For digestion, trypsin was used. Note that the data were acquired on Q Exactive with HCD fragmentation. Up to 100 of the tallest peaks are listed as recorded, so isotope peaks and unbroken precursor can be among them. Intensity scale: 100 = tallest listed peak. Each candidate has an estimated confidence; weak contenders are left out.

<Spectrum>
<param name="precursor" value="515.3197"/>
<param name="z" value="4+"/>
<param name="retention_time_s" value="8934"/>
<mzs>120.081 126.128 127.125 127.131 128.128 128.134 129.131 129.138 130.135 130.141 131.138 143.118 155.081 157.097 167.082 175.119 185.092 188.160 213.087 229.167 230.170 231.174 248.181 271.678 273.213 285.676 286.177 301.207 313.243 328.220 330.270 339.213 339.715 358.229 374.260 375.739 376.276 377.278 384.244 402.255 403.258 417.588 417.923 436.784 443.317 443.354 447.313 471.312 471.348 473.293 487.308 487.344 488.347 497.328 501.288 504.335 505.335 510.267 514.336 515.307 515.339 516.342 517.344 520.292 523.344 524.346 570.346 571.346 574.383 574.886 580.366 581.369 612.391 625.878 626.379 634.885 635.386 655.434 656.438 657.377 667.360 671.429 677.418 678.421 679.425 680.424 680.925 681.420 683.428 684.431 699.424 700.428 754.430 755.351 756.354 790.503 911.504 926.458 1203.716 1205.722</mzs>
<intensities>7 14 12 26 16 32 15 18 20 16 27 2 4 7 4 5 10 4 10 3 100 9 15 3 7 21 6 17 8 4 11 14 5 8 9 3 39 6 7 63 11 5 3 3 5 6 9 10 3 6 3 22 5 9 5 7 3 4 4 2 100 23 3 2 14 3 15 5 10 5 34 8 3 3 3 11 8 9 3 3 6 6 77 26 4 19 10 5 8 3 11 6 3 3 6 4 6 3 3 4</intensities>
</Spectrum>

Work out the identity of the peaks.
- whole tag, 230.17
- y4, 677.42
- b2, 402.26
- y1, 376.28
- y3, 580.37
- reporter, 128.13
- reporter, 131.14
- reporter, 127.13
- y4 13C, 678.42
- a3, 487.34
- reporter, 130.14
- y8^2, 680.42
- reporter, 129.14
- b1, 301.21
- reporter, 128.13
- reporter, 130.14
- reporter, 129.13
- int PDK(tmt), 570.35
- y2, 523.34
- reporter, 126.13
- y4^2, 339.21
- reporter, 127.13
- b5, 699.42
- b2 13C, 403.26
- b8^2, 634.89
- int PS, 185.09
- y8^2 13C, 680.93
- y6^2, 574.38
- int PD, 213.09
- whole tag 13C, 231.17
- b3-H2O, 497.33
- a2, 374.26
- b8^2 13C, 635.39
- int PDK(tmt)L, 683.43
- y3 13C, 581.37
- a1, 273.21
- b2-H2O, 384.24
- F immonium, 120.08
- int PS-CO, 157.10
- int K(tmt)L-CO, 443.35
- b7, 911.50
- a5, 671.43
- y1 13C, 377.28
- b5 13C, 700.43
- int DK(tmt), 473.29
- y6^2 13C, 574.89
- a3 13C, 488.35
- y4^2 13C, 339.72
- int PDK(tmt) 13C, 571.35
- int PG, 155.08
- y5, 790.50
- int PS-H2O, 167.08
- y4 13C2, 679.43
- int PDK(tmt)L 13C, 684.43
- y2 13C, 524.35
- int K(tmt)L, 471.35
- int SPDK(tmt), 657.38
- y2-H2O, 505.34
- b8-H2O^2 13C, 626.38
- b4, 612.39
- int PSPDK(tmt), 754.43
- b8-H2O^2, 625.88

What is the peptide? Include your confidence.
#1 (tmt)-ATLPSPDK(tmt)LPGFK(tmt) (confidence 0.99)

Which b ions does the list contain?
b1, b2, b4, b5, b7 and b8.

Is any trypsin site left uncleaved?
n = 1; after K8.

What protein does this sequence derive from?
Ubiquitin-like modifier-activating enzyme 1 (UBA1, P22314), residues 831 to 843.